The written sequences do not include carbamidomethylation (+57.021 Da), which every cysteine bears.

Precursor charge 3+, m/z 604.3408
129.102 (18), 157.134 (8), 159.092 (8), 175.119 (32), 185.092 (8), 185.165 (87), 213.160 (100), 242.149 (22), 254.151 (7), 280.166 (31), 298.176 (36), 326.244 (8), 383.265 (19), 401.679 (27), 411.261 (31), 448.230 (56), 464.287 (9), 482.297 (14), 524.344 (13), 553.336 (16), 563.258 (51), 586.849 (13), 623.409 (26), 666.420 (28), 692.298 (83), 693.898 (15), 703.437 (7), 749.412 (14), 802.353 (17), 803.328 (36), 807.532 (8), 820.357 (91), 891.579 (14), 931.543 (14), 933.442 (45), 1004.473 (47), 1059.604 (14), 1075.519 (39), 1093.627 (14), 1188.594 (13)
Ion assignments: 175.12 y1, 448.23 y3, 563.26 y4, 692.30 y5, 820.36 y6, 933.44 y7, 1004.47 y8, 1075.52 y9, 1188.59 y10, 213.16 b2, 326.24 b3, 623.41 b6, 807.53 b8, 802.35 y6-H2O, 803.33 y6-NH3, 401.68 y6-H2O++, 185.17 a2, 185.09 PS internal, 242.15 LQ internal, 280.17 LPS-H2O internal, 298.18 LPS internal, 411.26 LPSL internal, 482.30 PSLLA internal, 553.34 PSLLAA internal, 159.09 imm W
Suggested sequence: LVLPSLLAALQEDSWR
Probability correct: 99%
Chemical formula: C83H135N21O24; Backbone bonds with an ion: 11 of 15; Protein match: TOG domain-containing protein (NEMVEDRAFT_v1g168356, A7SAH1); Position in protein: 153-168; Stretches of unproven order: L1-V2, P4-L6, S14-W15

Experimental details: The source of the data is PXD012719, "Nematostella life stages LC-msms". The sample derives from Nematostella vectensis. enzyme=trypsin. These are HCD spectra acquired on Q Exactive.